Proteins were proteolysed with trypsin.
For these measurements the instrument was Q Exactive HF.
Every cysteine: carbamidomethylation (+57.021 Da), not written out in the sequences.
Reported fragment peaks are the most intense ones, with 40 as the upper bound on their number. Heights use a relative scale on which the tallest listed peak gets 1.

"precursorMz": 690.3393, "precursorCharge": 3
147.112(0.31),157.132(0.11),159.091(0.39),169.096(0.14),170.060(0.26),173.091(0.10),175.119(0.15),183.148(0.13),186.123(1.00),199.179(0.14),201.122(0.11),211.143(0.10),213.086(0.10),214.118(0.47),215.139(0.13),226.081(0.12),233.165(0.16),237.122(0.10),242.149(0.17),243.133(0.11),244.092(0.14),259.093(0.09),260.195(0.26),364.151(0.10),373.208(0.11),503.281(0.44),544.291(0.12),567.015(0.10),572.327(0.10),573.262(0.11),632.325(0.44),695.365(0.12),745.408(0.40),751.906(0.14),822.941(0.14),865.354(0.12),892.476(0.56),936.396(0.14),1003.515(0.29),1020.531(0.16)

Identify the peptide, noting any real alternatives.
NVEETYEALQFLENELK, almost certain

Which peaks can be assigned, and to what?
147.112 -> y1 | 186.123 -> a2 | 214.118 -> b2 | 215.139 -> internal-LE-28 | 226.081 -> internal-EN-18 | 242.149 -> internal-LQ | 243.133 -> internal-LE | 244.092 -> internal-EN | 259.093 -> internal-EE | 260.195 -> y2 | 364.151 -> internal-YEA | 373.208 -> y6^2+ | 503.281 -> y4 | 632.325 -> y5 | 745.408 -> y6 | 865.354 -> b7 | 892.476 -> y7 | 936.396 -> b8 | 1003.515 -> y8-17 | 1020.531 -> y8